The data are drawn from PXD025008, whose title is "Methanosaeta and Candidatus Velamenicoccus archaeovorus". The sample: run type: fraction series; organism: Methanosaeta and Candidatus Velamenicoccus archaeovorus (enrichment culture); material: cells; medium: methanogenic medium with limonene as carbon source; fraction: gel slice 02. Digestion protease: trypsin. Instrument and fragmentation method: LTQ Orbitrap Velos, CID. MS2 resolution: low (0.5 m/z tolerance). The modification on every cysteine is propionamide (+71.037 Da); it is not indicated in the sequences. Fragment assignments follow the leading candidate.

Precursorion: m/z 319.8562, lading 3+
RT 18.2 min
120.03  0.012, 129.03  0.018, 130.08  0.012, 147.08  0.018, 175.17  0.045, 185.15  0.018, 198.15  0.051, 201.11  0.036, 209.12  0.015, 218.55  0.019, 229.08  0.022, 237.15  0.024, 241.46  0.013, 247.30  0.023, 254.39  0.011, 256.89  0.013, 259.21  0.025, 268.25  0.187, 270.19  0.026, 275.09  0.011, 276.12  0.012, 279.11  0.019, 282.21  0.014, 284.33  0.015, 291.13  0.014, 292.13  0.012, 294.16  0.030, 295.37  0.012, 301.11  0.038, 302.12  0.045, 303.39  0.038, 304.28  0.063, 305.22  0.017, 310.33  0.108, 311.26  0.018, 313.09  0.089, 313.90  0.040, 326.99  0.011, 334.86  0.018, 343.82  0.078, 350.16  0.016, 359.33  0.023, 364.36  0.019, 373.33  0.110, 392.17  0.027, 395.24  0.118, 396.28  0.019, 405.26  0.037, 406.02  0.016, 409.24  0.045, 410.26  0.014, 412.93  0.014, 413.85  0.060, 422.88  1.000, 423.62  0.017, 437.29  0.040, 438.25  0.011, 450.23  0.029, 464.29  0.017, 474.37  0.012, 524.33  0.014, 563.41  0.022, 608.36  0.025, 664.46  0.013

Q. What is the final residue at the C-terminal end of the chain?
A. Lysine (K).

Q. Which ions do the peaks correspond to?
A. 294.16 [y2] | 395.24 [y3] | 608.36 [y6] | 373.33 [y7++] | 422.88 [y8++] | 563.41 [b6] | 396.28 [y3 M+1]

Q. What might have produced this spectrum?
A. IVHGGVTFK (almost certain, 99%)